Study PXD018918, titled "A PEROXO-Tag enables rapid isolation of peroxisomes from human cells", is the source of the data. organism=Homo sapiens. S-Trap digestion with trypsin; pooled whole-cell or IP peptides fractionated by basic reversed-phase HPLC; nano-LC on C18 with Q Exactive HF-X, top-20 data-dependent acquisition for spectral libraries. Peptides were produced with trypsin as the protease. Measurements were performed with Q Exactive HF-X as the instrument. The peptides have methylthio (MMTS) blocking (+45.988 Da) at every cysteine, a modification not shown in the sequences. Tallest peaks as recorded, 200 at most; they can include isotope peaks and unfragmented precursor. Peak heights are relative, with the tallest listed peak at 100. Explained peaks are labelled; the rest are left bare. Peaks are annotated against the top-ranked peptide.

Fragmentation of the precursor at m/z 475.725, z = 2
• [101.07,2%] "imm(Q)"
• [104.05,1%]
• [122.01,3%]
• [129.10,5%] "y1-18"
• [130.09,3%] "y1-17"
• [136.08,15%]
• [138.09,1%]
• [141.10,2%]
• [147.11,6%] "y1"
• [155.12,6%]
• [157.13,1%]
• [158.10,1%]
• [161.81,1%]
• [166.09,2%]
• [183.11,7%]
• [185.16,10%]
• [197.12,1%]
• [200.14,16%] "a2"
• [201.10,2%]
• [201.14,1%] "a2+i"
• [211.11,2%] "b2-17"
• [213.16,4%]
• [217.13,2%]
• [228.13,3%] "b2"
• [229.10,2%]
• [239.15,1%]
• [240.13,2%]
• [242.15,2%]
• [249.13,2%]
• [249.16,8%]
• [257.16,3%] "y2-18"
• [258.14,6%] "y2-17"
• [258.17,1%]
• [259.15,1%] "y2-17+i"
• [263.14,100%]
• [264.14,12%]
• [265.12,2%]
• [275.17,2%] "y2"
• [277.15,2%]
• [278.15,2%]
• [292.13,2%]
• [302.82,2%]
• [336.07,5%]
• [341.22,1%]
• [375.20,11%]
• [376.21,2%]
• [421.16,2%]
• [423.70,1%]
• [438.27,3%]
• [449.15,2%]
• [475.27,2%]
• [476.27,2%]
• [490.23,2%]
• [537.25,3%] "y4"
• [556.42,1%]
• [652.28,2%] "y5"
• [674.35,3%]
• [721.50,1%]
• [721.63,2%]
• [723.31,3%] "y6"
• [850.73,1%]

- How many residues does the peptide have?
  Residues: 8.

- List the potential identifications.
  1. NLADCLQK 0.99

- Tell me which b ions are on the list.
  b2.

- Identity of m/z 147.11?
  That peak, m/z 147.11, is y1: the last residue (K), charge 1+.

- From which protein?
  Large ribosomal subunit protein mL62 (MRPL58, Q14197), residues 146 to 153.

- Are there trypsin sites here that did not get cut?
  It has none.